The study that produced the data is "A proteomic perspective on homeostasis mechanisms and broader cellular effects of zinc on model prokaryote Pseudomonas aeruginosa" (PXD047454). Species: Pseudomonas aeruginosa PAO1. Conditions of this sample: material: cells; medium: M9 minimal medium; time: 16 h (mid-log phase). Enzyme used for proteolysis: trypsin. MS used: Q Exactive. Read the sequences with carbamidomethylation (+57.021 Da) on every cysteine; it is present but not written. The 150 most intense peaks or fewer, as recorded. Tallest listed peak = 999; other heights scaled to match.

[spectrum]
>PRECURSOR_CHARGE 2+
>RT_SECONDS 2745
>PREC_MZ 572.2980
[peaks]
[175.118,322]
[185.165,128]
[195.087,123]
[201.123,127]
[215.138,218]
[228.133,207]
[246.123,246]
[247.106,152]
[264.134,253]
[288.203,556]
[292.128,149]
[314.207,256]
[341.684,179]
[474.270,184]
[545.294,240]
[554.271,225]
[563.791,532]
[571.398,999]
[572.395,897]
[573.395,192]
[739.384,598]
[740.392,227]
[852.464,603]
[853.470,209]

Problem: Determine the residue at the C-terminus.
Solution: Arginine (R).

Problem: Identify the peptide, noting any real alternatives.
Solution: QYIGHAGELR
Certainty: confident, 99%

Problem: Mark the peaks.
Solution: y1 = 175.118, internal-GH = 195.087, a2 = 264.134, y2 = 288.203, b2 = 292.128, y6++ = 341.684, y4 = 474.270, y5 = 545.294, parent-NH3++ = 563.791, y7 = 739.384, y7 13C = 740.392, y8 = 852.464, y8 13C = 853.470

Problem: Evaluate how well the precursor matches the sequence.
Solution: The calculated value is m/z 572.2989, and the resulting error is -1.6 ppm.

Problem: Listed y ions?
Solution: y1, y2, y4, y5, y6, y7 and y8.